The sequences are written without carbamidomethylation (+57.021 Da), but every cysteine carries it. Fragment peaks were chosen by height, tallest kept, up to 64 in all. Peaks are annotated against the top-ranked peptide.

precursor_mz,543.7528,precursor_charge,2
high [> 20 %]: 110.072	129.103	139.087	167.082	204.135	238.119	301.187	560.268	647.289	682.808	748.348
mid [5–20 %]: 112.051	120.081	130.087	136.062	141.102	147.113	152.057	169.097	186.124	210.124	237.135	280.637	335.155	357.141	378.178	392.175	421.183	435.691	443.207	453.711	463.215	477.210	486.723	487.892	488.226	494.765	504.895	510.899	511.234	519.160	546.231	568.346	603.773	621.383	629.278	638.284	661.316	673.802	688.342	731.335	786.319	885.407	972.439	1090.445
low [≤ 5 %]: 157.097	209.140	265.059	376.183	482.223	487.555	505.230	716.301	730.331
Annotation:
147.113 → y1
204.135 → y2
301.187 → y3
568.346 → y6
237.135 → b2
519.160 → b4
786.319 → b7
129.103 → y1-H2O
130.087 → y1-NH3
186.124 → y2-H2O
421.183 → b4-H3PO4
688.342 → b7-H3PO4
209.140 → a2
494.765 → p-H3PO4^2
110.072 → immonium H
Best candidate: HVS[Phospho]DPGLPGK (confidence 0.99)
Elemental formula: C44H72N13O17P
Calculated mass: 1085.4907 Da
Matched intensity: 26%
Cleavages seen: 5 of 9
Residues the ladder does not order: H1-V2, S3-D4, P5-L7

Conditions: The analysed material came from Homo sapiens. The sample: material: brain tissue, entorhinal cortex; clinical group: Alzheimer's disease (Braak stage III-IV); extract: Fe(III)-IMAC phosphopeptide enrichment. Digest: trypsin. Instrument: Q Exactive HF (fragmentation by HCD).